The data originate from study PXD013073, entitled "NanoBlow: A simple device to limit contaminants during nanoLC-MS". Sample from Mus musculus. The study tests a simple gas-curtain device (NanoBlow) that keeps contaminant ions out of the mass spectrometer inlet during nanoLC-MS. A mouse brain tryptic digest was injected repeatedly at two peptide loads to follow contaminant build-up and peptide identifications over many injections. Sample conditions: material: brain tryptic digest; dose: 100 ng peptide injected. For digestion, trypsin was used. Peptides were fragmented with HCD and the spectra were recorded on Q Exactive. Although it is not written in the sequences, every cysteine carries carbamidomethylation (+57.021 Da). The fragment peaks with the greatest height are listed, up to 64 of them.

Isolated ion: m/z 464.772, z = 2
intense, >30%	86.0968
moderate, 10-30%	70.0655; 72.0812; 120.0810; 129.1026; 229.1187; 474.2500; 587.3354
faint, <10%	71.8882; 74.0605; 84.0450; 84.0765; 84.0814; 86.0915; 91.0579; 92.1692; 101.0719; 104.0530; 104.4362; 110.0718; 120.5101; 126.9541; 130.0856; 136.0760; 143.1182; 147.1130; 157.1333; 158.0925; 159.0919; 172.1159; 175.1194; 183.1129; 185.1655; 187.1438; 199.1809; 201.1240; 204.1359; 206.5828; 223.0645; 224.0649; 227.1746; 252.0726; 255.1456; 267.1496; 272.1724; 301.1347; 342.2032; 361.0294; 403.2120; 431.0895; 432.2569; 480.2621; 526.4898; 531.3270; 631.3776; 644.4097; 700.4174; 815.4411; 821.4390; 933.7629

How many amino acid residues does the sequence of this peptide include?
It has 8 residues.

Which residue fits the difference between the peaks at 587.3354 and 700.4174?
The gap comes to 113.0820. The residue that fits is leucine or isoleucine (L/I), residue mass 113.0841.

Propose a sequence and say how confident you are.
LDILAMPR (99%)

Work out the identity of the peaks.
imm(P) at 70.0655; imm(L/I) at 86.0968; imm(M) at 104.0530; y1-NH3 at 158.0925; y1 at 175.1194; internal-IL-CO at 199.1809; a2 at 201.1240; internal-IL at 227.1746; b2 at 229.1187; y2-NH3 at 255.1456; y2 at 272.1724; b3 at 342.2032; y3 at 403.2120; y4 at 474.2500; y5 at 587.3354; y6 at 700.4174; y7 at 815.4411

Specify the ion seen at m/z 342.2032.
m/z 342.2032 is b3: the first 3 residues (LDI), charge 1+.

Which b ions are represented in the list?
b2 and b3.

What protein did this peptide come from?
Centrosomal protein of 170 kDa protein B (Cep170b, Q80U49), residues 1154 to 1161.